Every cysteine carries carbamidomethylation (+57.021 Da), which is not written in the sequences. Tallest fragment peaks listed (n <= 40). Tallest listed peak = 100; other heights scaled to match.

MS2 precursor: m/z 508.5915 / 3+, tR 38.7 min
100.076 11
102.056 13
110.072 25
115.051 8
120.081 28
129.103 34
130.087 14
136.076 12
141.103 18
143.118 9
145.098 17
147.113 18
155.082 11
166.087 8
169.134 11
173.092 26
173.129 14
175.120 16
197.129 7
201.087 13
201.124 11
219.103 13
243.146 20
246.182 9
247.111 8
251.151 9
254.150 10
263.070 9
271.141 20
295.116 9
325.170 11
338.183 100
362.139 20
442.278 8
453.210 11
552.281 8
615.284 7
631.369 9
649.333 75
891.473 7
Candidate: ATVM(ox)DVK(gg)PVDYR
Est. probability: 0.99
Modifications: oxidation on M4 and a diglycine remnant of ubiquitin on K7 | Chemical formula: C65H106N18O22S | Calculated monoisotopic mass: 1522.7450 Da | Error: +5.0 ppm | Matched intensity: 57% | Bonds covered: 7 of 11 | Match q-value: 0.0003 | From protein: Replication protein A 70 kDa DNA-binding subunit (RPA1, P27694) | Residues: 589-600 | Neutral mass: 1522.753 Da | Order not fixed by the main ion series: A1-T2, V3-V6
Marked peaks:
100.076 11 unassigned
102.056 13 unassigned
110.072 25 unassigned
115.051 8 unassigned
120.081 28 unassigned
129.103 34 unassigned
130.087 14 unassigned
136.076 12 Y immonium
141.103 18 unassigned
143.118 9 unassigned
145.098 17 a2
147.113 18 unassigned
155.082 11 b2-H2O
166.087 8 unassigned
169.134 11 int(PV-CO)
173.092 26 b2
173.129 14 int(TV-CO)
175.120 16 y1
197.129 7 int(PV)
201.087 13 unassigned
201.124 11 int(TV)
219.103 13 unassigned
243.146 20 unassigned
246.182 9 unassigned
247.111 8 int(VM(ox))
251.151 9 unassigned
254.150 10 b3-H2O
263.070 9 int(M(ox)D)
271.141 20 unassigned
295.116 9 unassigned
325.170 11 y5 2+
338.183 100 y2
362.139 20 int(VM(ox)D)
442.278 8 unassigned
453.210 11 y3
552.281 8 y4
615.284 7 b6-H2O
631.369 9 unassigned
649.333 75 y5
891.473 7 y6

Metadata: The material is from Homo sapiens. Sample conditions: strain: U2OS; material: cells; treatment: MG132 (proteasome inhibitor); dose: 10 µM; time: 4 h; medium: DMEM with 10% fetal bovine serum; extract: diGly (K-ε-GG) antibody enrichment; fraction: pool P2. Proteolytic enzyme: trypsin. Instrument: Q Exactive, HCD.